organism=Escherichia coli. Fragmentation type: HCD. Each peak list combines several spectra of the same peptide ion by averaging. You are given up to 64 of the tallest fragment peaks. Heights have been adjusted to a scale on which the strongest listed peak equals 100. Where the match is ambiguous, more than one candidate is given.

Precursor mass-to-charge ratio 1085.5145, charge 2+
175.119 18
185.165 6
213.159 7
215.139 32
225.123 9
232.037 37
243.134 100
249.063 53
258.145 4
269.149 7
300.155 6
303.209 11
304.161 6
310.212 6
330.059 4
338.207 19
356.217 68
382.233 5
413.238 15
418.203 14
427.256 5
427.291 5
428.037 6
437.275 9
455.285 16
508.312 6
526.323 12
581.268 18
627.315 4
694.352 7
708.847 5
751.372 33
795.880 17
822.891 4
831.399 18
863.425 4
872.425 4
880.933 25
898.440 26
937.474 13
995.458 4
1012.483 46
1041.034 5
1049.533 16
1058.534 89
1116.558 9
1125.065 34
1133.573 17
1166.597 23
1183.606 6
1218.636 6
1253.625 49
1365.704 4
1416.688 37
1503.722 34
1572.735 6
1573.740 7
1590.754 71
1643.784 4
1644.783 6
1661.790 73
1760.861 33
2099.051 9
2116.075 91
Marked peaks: 175.119: y1, 215.139: a2, 225.123: b2-H2O, 243.134: b2, 258.145: int VAS, 304.161: y2, 338.207: b3-H2O, 356.217: b3, 418.203: y3, 427.291: a4, 437.275: b4-H2O, 455.285: b4, 508.312: b5-H2O, 526.323: b5, 581.268: y4, 694.352: y5, 751.372: y6, 898.440: y7, 995.458: y8-NH3, 1012.483: y8, 1572.735: b14-NH3, 1573.740: b14-NH3 iso1
Top hit: ELIVASSY[Phospho]SKNFGLYNER
Probability correct: 45%
Other possibilities: ELIVASSYS[Phospho]KNFGLYNER (confidence 20%); ELIVASS[Phospho]YSKNFGLYNER (confidence 15%); ELIVAS[Phospho]SYSKNFGLYNER (confidence 15%)
Protein: Aspartate aminotransferase (aspC, P00509)